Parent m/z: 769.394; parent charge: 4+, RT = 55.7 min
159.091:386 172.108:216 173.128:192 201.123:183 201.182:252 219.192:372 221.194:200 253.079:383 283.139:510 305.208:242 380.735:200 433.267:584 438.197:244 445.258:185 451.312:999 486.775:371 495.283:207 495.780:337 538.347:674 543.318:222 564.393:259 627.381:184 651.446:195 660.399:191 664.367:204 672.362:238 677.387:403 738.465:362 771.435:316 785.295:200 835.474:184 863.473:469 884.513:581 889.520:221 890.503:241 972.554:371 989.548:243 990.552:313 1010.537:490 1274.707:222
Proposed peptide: (+304.21)-GAPFWFPGQPN(+0.98)GGVDEN(+0.98)FLSLSK(+304.21) (tentative, 55%) / (+304.21)-GAPFWFPGQPN(+0.98)GGVDENFLSLSK(+304.21) with an M+1 precursor (speculative, 10%) / (+304.21)-GAPFWFPGQ(+0.98)PN(+0.98)GGVDENFLSLSK(+304.21) (speculative, 10%)
Measured neutral mass: 3073.547 Da
Annotated peaks (best match): y1 (451.312), y2 (538.347), b2 (433.267), int(PGQ) (283.139), b6 (1010.537), b5 (863.473), b4 (677.387), imm. W (159.091), y4 (738.465), y3 (651.446), a5 (835.474)

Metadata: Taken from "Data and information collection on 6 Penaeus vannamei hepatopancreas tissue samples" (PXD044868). Sampled organism(s): Penaeus vannamei. Sample details: material: hepatopancreas; treatment: white spot syndrome virus infection; time: 12 h post infection. Peptides were generated by digestion with trypsin. Measured on Q Exactive HF.